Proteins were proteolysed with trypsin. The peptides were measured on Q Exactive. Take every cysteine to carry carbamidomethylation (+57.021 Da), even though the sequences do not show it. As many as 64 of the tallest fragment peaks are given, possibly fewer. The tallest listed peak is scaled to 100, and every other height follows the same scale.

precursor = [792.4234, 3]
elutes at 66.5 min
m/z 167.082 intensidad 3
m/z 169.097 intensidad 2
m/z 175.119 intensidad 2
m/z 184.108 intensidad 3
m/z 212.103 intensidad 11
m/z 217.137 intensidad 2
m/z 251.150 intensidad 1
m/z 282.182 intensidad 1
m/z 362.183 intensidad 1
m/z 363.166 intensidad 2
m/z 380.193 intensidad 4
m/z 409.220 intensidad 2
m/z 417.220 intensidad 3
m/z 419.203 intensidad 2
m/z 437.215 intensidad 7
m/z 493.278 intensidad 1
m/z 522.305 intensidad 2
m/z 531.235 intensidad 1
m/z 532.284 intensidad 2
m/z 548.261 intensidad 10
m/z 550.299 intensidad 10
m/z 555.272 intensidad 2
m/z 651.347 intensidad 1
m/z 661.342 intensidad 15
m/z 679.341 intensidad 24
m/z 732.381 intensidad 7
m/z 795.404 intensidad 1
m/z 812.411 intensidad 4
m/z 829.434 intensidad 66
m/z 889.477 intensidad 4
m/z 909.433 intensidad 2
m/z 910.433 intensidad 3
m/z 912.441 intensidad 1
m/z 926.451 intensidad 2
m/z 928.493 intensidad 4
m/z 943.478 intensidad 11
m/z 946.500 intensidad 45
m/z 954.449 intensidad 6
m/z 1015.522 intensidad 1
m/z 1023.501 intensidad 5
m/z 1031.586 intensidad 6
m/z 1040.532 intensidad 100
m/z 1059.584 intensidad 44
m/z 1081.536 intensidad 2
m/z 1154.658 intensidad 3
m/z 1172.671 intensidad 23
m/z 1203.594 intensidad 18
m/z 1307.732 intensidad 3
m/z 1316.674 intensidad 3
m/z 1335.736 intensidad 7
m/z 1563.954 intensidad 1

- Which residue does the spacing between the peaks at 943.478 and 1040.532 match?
  The spacing comes out at 97.054. That corresponds to proline (P), residue mass 97.053.

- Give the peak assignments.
  175.12 is y1 +R, 417.22 is y3 +QN, 548.26 is y4 +M, 661.34 is y5 +I, 732.38 is y6 +A, 829.43 is y7 +P, 943.48 is y8 +N, 1040.53 is y9 +P, 1203.59 is y10 +Y, 1316.67 is y11 +L, 437.22 is b4, 550.30 is b5 +I, 679.34 is b6 +E, 889.48 is b8 +PL, 946.50 is b9 +G, 1059.58 is b10 +I, 1172.67 is b11 +L, 1335.74 is b12 +Y, 531.24 is y4-NH3, 812.41 is y7-NH3, 926.45 is y8-NH3, 1023.50 is y9-NH3, 419.20 is b4-H2O, 532.28 is b5-H2O, 928.49 is b9-H2O, 1154.66 is b11-H2O, 409.22 is a4, 522.31 is a5, 651.35 is a6, 1031.59 is a10, 1307.73 is a12, 169.10 is int. PA, 184.11 is int. PN-CO, 212.10 is int. PN, 251.15 is int. HI, 282.18 is int. PAI, 362.18 is int. HIE-H2O, 380.19 is int. HIE, 493.28 is int. PNPAI

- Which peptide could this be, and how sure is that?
  EAVHIEPLGILYPNPAIMQNR
Certainty: 99%

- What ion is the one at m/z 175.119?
  m/z 175.119 is identified as y1, representing the last residue (R), charge 1+.

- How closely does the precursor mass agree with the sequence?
  Taking 792.4229 as the calculated m/z, the error equals +0.7 ppm.

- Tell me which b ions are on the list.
  b4, b5, b6, b8, b9, b10, b11 and b12.